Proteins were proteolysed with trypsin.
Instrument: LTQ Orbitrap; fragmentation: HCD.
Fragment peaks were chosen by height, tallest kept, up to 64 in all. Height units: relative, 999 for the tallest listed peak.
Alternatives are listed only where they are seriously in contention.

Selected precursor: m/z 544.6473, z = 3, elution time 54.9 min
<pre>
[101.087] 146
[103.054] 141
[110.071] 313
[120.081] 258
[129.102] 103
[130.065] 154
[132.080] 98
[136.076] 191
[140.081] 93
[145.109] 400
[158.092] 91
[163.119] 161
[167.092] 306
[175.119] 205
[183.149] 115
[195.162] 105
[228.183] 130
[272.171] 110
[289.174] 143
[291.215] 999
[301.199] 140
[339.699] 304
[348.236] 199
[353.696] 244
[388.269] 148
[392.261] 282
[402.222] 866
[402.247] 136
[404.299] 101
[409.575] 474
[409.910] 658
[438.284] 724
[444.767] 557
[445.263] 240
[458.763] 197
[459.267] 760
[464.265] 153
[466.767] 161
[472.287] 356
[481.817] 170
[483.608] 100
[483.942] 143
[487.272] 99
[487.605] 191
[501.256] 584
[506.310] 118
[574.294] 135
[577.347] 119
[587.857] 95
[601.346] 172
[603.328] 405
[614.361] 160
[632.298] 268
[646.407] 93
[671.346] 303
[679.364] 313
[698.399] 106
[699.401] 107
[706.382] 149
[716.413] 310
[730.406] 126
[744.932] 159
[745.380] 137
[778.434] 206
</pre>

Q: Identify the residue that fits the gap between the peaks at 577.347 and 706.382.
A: The step is 129.035; glutamate (E) has residue mass 129.043 and matches it.

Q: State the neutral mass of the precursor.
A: 1630.920 Da, calculated as (m/z − 1.00728) × 3.

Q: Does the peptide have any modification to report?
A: The answer is yes: an iTRAQ 4-plex tag on the N-terminus, an iTRAQ 4-plex tag on K1 and carbamidomethylation on C2.

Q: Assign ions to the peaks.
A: 175.119 y(1) +R; 272.171 y(2) +P; 472.287 y(4) +TV; 603.328 y(5) +M; 716.413 y(6) +I; 577.347 b(2) +[iTRAQ4plex]-K[iTRAQ4plex]C[Carbamidomethyl]; 289.174 b(2)++; 706.382 b(3) +E; 353.696 b(3)++; 402.222 b(4)++ +P; 458.763 b(5)++ +I; 158.092 y(1)-NH3; 698.399 y(6)-H2O; 459.267 int(IIMT); 145.109 whole tag

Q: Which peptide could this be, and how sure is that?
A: [iTRAQ4plex]-K[iTRAQ4plex]C[Carbamidomethyl]EPIIMTVPR
Match probability: 99%

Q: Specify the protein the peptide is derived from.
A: Coronin-1C (CORO1C, Q9ULV4), residues 342 to 352 (shared; other genes: 1).